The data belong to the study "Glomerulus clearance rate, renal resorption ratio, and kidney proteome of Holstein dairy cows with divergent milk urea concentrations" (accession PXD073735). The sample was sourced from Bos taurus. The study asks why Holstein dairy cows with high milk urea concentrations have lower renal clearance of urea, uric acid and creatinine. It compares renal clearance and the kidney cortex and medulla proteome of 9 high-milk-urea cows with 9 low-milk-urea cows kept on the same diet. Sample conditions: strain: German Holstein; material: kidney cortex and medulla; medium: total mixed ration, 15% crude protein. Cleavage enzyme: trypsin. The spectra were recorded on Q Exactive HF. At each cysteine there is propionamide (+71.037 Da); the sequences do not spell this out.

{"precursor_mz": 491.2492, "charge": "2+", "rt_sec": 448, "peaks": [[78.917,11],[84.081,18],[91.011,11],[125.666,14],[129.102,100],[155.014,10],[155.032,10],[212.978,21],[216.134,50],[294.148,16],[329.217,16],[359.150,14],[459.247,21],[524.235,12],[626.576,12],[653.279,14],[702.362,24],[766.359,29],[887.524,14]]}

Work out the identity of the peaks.
294.148: y2 +M[Oxidation]K; 524.235: y4 +TE; 653.279: y5 +E; 766.359: y6 +I; 216.134: b2 +SK; 329.217: b3 +I; 129.102: y1-H2O; 702.362: y6-CH4SO; 459.247: precursor-CH4SO++; 84.081: K-NH3 immonium

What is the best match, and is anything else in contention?
SKIETEM[Oxidation]K 0.90

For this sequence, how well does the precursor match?
The m/z should be 491.2497 in theory, so the error is -1.0 ppm.

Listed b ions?
b2 and b3.

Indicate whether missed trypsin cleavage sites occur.
1, after K2.